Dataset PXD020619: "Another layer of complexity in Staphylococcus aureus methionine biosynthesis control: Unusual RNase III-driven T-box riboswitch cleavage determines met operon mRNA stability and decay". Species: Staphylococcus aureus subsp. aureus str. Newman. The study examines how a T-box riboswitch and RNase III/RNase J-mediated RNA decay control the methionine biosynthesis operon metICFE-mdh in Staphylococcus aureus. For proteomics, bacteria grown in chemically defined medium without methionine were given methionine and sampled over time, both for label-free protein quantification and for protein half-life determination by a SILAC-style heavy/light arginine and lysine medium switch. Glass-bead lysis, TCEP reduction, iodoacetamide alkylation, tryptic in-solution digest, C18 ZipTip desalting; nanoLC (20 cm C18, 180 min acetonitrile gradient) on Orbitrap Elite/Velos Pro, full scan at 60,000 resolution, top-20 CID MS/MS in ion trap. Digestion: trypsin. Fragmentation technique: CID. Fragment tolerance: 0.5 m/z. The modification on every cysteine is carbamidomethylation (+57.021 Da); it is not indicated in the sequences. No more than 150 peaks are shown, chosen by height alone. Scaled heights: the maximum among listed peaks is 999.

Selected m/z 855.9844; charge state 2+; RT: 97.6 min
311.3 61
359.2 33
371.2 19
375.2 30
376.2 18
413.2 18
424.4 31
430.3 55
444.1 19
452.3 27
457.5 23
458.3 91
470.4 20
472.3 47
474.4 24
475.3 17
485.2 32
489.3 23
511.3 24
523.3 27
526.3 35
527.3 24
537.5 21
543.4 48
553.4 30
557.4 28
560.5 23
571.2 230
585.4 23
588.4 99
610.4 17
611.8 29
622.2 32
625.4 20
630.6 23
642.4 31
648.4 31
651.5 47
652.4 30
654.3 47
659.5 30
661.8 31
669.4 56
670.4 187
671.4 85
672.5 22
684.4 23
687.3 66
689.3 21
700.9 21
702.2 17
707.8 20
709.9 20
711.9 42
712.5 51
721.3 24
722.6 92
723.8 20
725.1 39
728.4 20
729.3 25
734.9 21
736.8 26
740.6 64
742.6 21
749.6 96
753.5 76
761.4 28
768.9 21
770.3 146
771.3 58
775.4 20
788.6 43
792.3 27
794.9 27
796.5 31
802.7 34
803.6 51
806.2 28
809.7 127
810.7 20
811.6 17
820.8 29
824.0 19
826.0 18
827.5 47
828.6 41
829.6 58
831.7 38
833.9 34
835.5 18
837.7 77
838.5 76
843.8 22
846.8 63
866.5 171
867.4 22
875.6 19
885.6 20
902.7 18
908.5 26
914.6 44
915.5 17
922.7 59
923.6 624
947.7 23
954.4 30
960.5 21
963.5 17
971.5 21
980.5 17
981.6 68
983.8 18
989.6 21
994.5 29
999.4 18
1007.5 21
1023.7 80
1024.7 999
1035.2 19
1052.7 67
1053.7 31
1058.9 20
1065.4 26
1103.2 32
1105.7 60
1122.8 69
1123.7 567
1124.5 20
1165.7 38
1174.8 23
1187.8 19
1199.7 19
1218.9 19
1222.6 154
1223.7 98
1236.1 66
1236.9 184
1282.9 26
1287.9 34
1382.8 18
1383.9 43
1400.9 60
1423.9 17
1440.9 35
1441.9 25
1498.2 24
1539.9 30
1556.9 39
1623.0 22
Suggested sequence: VNGGFIVTGGSANLLGVK[Label:13C(6)15N(2)]
Probability correct: 99%
Alternatives: n/a
Modified residues: a heavy SILAC label on K18
Theoretical neutral mass: 1709.9556 Da
Share of listed intensity explained: 53%
From protein: Cell division protein FtsA (ftsA, P63764)
Residues: 316-333
Organism: Staphylococcus aureus
Observed mass: 1709.954 Da
Assigned peaks: y4 = 424.4; y5 +L = 537.5; y6 +N = 651.5; y7 +A = 722.6; y8 +S = 809.7; y9 +G = 866.5; y10 +G = 923.6; y11 +T = 1024.7; y12 +V = 1123.7; y13 +I = 1236.9; y16++ +GGF = 749.6; b6 = 588.4; b7 +V = 687.3; b8 +T = 788.6; b11 +GGS = 989.6; b14 +ANL = 1287.9; b15 +L = 1400.9; b17 +GV = 1556.9; y12-H2O = 1105.7; b5-NH3 = 458.3; b6-NH3 = 571.2; b7-H2O = 669.4; b7-NH3 = 670.4; b8-H2O = 770.3; b9-H2O = 827.5; b11-H2O = 971.5; b17-NH3 = 1539.9; a7 = 659.5; b7-NH3 M+1 = 671.4; y7 M+1 = 723.8; y8 M+1 = 810.7; y9 M+1 = 867.4; y12 M+1 = 1124.5